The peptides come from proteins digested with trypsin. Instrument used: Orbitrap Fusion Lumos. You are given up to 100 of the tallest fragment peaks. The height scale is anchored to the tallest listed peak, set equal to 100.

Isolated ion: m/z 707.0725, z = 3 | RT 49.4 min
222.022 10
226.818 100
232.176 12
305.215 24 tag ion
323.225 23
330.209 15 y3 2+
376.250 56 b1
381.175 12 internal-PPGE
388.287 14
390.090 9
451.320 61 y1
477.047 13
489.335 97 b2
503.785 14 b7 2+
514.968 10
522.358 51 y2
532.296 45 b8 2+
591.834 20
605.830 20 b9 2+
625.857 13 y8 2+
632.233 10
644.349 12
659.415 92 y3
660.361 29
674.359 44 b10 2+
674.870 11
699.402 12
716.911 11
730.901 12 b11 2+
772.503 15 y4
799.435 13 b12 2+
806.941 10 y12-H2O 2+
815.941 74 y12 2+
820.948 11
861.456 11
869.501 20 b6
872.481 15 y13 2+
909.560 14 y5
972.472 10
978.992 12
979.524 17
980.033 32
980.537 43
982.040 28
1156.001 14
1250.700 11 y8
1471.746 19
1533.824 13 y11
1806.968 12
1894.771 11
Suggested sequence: [+304.2071]-ALPPGEHGFHIHAK[+304.2071]
How sure: confident, 99%
Mods: a TMTpro tag on the N-terminus and a TMTpro tag on K14
Molecular formula: C86[13C]14H153N23[15N]4O23
Calculated mass: 2118.1984 Da
Bond coverage: 11 of 13
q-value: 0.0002
Precursor neutral mass: 2118.196 Da
Order taken from the database: P4-E6